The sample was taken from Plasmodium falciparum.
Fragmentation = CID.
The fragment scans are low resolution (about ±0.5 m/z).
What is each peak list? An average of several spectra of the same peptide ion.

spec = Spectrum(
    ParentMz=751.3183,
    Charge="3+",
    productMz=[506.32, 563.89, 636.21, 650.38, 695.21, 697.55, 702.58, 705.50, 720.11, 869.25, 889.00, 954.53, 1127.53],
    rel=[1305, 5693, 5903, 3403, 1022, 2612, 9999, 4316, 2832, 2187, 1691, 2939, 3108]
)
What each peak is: b8²⁺ at 506.32; b14-H3PO4²⁺ at 869.25; y8²⁺ or b9²⁺ at 563.89; y15-H3PO4³⁺ or y10-H3PO4²⁺ at 636.21; y5-H3PO4 or b15³⁺ at 650.38
Best match: TFNNYNEKDLHQYS(+79.97)NER [medium, 75%] / T(+79.97)FNNYNEKDLHQYSNER [very low, 5%]
The peaks do not settle the modification site.